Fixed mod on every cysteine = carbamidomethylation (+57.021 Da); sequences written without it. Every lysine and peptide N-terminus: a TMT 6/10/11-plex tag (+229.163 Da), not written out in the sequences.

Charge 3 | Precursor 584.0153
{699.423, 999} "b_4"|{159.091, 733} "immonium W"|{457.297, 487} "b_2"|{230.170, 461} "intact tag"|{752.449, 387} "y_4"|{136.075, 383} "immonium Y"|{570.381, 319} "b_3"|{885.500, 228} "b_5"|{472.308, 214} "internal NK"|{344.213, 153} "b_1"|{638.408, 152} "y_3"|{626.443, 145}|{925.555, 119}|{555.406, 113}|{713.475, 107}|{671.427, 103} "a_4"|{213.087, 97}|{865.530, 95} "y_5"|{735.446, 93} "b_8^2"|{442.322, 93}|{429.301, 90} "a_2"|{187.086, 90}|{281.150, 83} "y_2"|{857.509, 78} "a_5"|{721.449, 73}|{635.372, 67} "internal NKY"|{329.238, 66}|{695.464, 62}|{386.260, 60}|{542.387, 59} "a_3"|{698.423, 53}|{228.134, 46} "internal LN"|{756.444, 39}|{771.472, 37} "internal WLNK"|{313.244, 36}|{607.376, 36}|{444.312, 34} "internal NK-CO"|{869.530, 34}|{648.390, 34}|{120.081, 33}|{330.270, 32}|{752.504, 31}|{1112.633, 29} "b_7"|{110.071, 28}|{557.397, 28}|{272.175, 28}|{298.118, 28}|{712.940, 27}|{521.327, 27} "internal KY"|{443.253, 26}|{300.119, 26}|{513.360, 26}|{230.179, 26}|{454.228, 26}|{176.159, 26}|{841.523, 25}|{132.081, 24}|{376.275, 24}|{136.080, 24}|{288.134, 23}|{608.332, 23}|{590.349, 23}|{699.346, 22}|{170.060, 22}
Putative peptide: NLIEWLNKYV, probability 99%
Theoretical neutral mass: 1749.0231 Da; Bond coverage: 8 of 9; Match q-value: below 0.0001; Organism: Mus musculus; Measured neutral mass: 1749.024 Da

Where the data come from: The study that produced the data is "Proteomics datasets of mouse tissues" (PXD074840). Sample species: Mus musculus. Sample details: strain: C57BL/6N; sex: male and female mixed in TMT set. Protease: trypsin. Instrument used: Orbitrap Exploris 240. Fragmentation used: HCD.